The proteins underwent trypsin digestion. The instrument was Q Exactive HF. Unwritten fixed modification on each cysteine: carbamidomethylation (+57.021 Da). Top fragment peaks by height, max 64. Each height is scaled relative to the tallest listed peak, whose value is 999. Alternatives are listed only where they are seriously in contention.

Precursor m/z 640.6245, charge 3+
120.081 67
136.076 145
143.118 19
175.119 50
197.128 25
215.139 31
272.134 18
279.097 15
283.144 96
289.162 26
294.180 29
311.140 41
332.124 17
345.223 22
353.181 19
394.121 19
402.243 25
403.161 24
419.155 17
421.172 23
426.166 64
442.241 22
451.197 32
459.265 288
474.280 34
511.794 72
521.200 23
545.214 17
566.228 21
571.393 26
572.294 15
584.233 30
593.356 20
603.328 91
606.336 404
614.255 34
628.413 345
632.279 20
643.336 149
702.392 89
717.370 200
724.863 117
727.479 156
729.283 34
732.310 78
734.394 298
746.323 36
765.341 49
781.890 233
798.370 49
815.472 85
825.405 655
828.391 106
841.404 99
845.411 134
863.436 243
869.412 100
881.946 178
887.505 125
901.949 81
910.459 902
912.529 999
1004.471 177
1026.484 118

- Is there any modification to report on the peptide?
  None.

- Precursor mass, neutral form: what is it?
  Neutral mass = 3 × (m/z − 1.00728) = 1918.852 Da.

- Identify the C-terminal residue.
  Arginine, i.e. R.

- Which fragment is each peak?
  {"175.119": "y1", "289.162": "y2", "402.243": "y3", "459.265": "y4", "606.336": "y5", "734.394": "y6", "863.436": "y7", "311.140": "b2", "272.134": "y2-NH3", "442.241": "y4-NH3", "717.370": "y6-NH3", "283.144": "a2", "403.161": "int. YEQ-H2O", "421.172": "int. YEQ", "426.166": "int. FYD", "120.081": "Imm-F", "136.076": "Imm-Y"}

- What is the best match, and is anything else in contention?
  YFYDFSAYEQFGLNR - secure, 99%

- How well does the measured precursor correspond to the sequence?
  That is an error of -0.5 ppm, since the calculated m/z is 640.6248.

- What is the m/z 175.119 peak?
  The peak at m/z 175.119 comes from y1, that is, the last residue (R), charge 1+.